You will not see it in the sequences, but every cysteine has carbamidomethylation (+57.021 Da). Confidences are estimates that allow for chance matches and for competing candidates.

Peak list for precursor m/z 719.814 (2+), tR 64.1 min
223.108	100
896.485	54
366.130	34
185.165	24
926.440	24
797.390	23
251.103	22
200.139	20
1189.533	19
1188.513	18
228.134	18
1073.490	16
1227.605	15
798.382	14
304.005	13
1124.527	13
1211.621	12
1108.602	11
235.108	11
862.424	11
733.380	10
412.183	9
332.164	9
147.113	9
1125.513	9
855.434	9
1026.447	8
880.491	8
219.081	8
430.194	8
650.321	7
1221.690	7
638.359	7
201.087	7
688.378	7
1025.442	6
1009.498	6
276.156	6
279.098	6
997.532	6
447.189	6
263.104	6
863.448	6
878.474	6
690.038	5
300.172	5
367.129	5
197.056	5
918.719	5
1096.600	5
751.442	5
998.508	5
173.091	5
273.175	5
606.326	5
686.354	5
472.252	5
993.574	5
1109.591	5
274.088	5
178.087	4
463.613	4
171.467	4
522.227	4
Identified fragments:
147.11	y1
276.16	y2
650.32	y5
797.39	y6
926.44	y7
1073.49	y8
1188.51	y9
251.10	b2
366.13	b3
1009.50	y8-CH4SO
1124.53	y9-CH4SO
223.11	a2
Peptide: SYDFEFM(+15.99)QVEK
Chance of being right: 0.99
Calculated mass: 1437.6122 Da | Explained intensity: 37% | Backbone bonds with an ion: 7 of 10 | From protein: Vacuolar protein sorting-associated protein 26A (VPS26A, Q0VD53) | Location: 106-116 | Order not shown by the fragments: S1-Y2, M7-V9

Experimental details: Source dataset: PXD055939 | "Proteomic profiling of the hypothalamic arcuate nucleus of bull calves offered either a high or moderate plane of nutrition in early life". Organism(s): Bos taurus. Sample conditions: material: hypothalamic arcuate nucleus. Enzyme: trypsin. Fragmentation by HCD; spectra measured on Q Exactive HF.